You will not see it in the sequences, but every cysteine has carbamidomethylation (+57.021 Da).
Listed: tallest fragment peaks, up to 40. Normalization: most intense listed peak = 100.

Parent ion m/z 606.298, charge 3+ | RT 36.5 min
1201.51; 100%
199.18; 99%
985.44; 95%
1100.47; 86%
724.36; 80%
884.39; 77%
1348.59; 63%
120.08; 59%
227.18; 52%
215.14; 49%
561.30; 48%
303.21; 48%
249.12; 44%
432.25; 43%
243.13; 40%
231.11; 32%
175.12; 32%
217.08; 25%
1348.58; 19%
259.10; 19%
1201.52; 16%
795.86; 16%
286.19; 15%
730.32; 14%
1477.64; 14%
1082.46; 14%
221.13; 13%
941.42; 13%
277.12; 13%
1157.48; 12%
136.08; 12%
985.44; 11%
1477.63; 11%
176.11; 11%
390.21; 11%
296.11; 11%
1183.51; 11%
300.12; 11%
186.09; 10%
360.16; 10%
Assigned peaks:
mz,ion
175.12,y1+ +R
303.21,y2+ +K
432.25,y3+ +E
561.30,y4+ +E
724.36,y5+ +Y
884.39,y6+ +C
985.44,y7+ +T
1100.47,y8+ +D
1201.51,y9+ +T
1348.58,y10+ +F
1477.63,y11+ +E
795.86,y12++ +L
227.18,b2+ +LL
286.19,y2-NH3+
1082.46,y8-H2O+
1183.51,y9-H2O+
199.18,a2+
215.14,internal LE-CO
217.08,internal TD
221.13,internal FT-CO
231.11,internal FT-H2O
243.13,internal LE
249.12,internal FT
277.12,internal EF
120.08,F immonium
136.08,Y immonium
Best hit: LLLEFTDTCYEEKR [very high, 99%]
Modified residues: only the fixed ones | Elemental formula: C80H125N19O27S | Bonds covered: 12 of 13 | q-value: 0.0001 | Protein's organism: Oryctolagus cuniculus | Order not shown by the fragments: none

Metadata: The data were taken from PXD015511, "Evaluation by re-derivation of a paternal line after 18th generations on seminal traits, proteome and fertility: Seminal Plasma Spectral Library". The sample derives from Oryctolagus cuniculus. The protease here was trypsin. Source instrument: TripleTOF 5600.